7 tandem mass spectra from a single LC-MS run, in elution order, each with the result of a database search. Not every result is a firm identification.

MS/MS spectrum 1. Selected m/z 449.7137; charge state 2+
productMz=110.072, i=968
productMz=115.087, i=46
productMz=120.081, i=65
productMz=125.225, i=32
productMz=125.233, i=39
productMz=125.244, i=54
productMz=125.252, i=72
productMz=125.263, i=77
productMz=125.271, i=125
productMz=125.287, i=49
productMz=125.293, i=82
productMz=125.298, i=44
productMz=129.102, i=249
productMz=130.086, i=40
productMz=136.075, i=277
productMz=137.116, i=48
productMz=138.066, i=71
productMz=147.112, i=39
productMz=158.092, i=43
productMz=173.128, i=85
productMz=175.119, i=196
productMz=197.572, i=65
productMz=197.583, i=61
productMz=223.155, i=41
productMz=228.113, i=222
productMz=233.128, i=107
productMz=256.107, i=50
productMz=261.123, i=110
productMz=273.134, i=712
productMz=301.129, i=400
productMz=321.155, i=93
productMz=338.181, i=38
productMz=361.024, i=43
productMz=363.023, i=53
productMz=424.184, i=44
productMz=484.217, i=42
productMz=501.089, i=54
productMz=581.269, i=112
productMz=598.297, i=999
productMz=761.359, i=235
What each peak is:
imm(H): 110.07
imm(Y): 136.08
y1-NH3: 158.09
y1: 175.12
YP-CO internal: 233.13
YP internal: 261.12
a2: 273.13
b2: 301.13
y2-NH3: 321.16
y2: 338.18
YPY internal: 424.18
y3-NH3: 484.22
y4-NH3: 581.27
y4: 598.30
y5: 761.36
Plausible peptides: {"HYPYYR": "90%"}
Theoretical neutral mass: 897.4133 Da
Share of listed intensity explained: 71%
Protein match: Forkhead box protein K1 (FOXK1, P85037)
Observed mass: 897.413 Da
Residues the ladder does not order: P3-Y4

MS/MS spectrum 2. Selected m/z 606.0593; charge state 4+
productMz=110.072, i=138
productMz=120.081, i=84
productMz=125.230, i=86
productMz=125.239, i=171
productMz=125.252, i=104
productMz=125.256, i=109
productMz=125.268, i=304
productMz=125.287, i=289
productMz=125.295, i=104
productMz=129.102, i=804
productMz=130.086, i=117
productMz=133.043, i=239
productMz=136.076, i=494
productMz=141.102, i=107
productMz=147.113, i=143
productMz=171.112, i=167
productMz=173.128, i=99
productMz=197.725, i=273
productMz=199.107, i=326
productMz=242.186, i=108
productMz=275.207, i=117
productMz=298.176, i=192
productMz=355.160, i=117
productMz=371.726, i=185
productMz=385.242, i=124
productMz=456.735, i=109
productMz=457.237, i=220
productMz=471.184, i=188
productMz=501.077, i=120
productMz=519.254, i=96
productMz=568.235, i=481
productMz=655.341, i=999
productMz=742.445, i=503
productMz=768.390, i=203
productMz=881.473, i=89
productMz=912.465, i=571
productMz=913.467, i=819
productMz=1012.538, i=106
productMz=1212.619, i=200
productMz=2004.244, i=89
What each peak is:
y1-H2O: 129.10
y1-NH3: 130.09
imm(C(cam)): 133.04
imm(Y): 136.08
y1: 147.11
b2: 242.19
y2: 275.21
PEQ internal: 355.16
y6++: 371.73
PGNSD internal: 471.18
PPGNSD internal: 568.24
y12++: 655.34
y6: 742.45
b6: 768.39
b7: 881.47
y11: 1212.62
Plausible peptides: {"IKYYAELC[+57.0215]APPGNSDPEQLKK": "90%"}
Theoretical neutral mass: 2420.2046 Da
Share of listed intensity explained: 51%
Protein match: Phosphopentomutase (PGM2, Q96G03)
Observed mass: 2420.208 Da
Residues the ladder does not order: I1-K2, Y3-E6, C8-A9, P11-D15, P16-L19

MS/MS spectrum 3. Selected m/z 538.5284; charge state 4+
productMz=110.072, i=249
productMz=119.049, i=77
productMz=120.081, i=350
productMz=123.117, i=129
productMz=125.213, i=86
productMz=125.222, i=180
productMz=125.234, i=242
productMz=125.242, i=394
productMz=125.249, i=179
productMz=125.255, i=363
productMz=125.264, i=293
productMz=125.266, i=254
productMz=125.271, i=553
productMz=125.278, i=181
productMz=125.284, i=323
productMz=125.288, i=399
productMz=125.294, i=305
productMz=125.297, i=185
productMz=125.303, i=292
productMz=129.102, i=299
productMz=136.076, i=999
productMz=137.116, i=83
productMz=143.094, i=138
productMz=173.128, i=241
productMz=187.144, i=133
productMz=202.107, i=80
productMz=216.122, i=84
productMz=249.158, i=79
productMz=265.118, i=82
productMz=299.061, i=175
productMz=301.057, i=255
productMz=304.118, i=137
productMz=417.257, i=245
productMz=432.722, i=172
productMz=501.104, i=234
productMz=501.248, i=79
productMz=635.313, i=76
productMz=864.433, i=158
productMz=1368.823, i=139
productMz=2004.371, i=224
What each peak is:
y1-H2O: 129.10
imm(Y): 136.08
y4: 417.26
y8++: 432.72
y11++: 635.31
y8: 864.43
Plausible peptides: {"YNKLYTVEYLSNM[+15.9949]VGGRK": "60%"}
Observed mass: 2150.084 Da

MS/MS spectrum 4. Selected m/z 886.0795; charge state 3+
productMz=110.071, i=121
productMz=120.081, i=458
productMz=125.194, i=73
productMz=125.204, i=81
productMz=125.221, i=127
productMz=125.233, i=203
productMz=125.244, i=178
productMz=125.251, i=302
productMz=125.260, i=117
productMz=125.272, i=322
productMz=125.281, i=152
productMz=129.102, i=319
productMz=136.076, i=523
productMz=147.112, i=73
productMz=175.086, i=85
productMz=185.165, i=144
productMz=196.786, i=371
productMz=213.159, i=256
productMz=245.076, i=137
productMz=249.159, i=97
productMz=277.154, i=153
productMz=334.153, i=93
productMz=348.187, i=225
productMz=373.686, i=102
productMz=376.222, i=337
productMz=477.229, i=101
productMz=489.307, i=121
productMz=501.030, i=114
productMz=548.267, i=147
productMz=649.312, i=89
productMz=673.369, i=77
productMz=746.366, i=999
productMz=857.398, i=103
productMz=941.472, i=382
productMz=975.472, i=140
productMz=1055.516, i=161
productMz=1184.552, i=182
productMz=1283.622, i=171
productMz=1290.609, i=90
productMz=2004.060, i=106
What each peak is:
imm(F): 120.08
y1-H2O: 129.10
imm(Y): 136.08
y1: 147.11
y4: 348.19
y8++: 373.69
y5: 477.23
y6: 548.27
y7: 649.31
y8: 746.37
y9-NH3: 857.40
y10: 975.47
b11: 1290.61
Plausible peptides: {"LKFYFNGEYAGFDETQPTAESGGK": "90%"}
Theoretical neutral mass: 2655.2129 Da
Share of listed intensity explained: 42%
Protein match: Phosphoserine phosphatase (PSPH, P78330)
Observed mass: 2655.217 Da
Residues the ladder does not order: L1-G11, F12-E14, T15-Q16, S21-G23

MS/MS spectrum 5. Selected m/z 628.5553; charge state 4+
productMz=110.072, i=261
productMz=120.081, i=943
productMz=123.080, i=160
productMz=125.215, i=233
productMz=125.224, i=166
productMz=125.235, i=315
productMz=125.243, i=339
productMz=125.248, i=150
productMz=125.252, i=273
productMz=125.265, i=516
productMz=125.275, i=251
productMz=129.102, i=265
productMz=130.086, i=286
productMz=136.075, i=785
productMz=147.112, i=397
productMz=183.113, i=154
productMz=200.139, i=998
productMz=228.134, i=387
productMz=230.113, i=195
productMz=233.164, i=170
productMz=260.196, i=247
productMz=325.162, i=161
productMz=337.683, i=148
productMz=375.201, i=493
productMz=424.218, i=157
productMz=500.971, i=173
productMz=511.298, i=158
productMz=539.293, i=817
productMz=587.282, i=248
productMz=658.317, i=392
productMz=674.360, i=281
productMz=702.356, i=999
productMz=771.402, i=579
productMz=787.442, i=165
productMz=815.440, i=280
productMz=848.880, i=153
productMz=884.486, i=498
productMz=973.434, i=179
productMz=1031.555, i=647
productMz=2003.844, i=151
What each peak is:
imm(H): 110.07
b2-NH3++: 120.08
y1-H2O: 129.10
y1-NH3: 130.09
imm(Y): 136.08
y1: 147.11
y2: 260.20
a5: 511.30
b5: 539.29
a6: 674.36
b6: 702.36
a7: 787.44
b7: 815.44
y13++: 848.88
Plausible peptides: {"VRGPEYLTQMWHFM[+15.9949]C[+57.0215]DALIK": "70%", "VRGPEYLTQM[+15.9949]WHFMC[+57.0215]DALIK": "20%"}
Protein match: Importin-5 (IPO5, O00410)
Observed mass: 2510.192 Da

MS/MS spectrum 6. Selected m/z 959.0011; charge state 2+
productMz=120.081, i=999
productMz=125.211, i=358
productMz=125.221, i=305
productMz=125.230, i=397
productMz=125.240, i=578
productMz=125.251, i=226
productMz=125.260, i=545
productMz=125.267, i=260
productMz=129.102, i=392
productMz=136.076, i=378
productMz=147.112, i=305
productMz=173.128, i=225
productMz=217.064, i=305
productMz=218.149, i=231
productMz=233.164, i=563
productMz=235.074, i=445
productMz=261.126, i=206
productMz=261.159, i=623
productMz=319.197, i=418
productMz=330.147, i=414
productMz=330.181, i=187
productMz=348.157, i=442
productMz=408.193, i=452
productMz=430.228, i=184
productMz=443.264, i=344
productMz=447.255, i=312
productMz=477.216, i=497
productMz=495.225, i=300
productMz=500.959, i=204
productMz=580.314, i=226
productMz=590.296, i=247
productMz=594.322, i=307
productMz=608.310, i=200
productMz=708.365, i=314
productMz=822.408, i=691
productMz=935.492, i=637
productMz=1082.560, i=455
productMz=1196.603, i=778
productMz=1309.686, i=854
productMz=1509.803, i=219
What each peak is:
imm(F): 120.08
y1-H2O: 129.10
y1: 147.11
M[+15.9949]S-H2O internal: 217.06
y2: 218.15
a2: 233.16
M[+15.9949]S internal: 235.07
LM[+15.9949] internal: 261.13
b2: 261.16
y3: 319.20
LM[+15.9949]S-H2O internal: 330.15
LM[+15.9949]S internal: 348.16
b3: 408.19
y4-NH3: 430.23
y4: 447.26
b4-H2O: 477.22
b4: 495.23
a5: 580.31
b5-H2O: 590.30
y5: 594.32
b5: 608.31
y6: 708.37
y7: 822.41
y8: 935.49
y9: 1082.56
y10: 1196.60
y11: 1309.69
y13: 1509.80
Plausible peptides: {"FLM[+15.9949]SLLNFLNNFQTAK": "99%"}
Theoretical neutral mass: 1915.9866 Da
Share of listed intensity explained: 75%
Protein match: Intermembrane lipid transfer protein VPS13C (VPS13C, Q709C8)
Observed mass: 1915.988 Da
Residues the ladder does not order: F1-L2

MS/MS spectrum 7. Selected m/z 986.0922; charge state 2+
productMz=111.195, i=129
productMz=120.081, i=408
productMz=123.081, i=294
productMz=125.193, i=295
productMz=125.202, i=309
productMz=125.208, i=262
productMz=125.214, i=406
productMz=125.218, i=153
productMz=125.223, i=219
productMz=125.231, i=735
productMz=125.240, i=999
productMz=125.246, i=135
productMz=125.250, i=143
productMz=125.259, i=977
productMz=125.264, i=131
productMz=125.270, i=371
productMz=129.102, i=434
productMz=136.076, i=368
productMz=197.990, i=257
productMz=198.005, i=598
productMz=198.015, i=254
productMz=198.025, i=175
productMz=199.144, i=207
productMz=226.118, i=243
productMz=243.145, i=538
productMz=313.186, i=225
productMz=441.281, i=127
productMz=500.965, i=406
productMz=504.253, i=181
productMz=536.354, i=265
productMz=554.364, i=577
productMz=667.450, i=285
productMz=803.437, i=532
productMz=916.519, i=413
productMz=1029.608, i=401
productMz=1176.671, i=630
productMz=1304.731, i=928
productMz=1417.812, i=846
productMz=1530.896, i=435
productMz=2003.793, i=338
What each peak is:
imm(F): 120.08
b2: 199.14
NK internal: 243.15
b3: 313.19
b4: 441.28
y4: 504.25
b5-H2O: 536.35
b5: 554.36
b6: 667.45
y7: 803.44
y8: 916.52
y9: 1029.61
y10: 1176.67
y11: 1304.73
y12: 1417.81
y13: 1530.90
Plausible peptides: {"VVNKLIQFLISLVQSNR": "99%"}
Theoretical neutral mass: 1970.1677 Da
Share of listed intensity explained: 45%
Protein match: Heat shock factor protein 1 (HSF1, Q00613)
Observed mass: 1970.170 Da
Residues the ladder does not order: S11-V13, Q14-R17

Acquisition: The sample originates from Homo sapiens. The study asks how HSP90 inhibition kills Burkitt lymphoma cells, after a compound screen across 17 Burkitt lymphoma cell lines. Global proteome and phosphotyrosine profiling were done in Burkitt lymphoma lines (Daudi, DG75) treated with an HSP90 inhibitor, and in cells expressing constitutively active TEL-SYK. Experimental condition: material: Burkitt lymphoma cells; extract: phosphotyrosine enrichment; method: Q Exactive LC-MS/MS. enzyme=trypsin. Ions fragmented via HCD.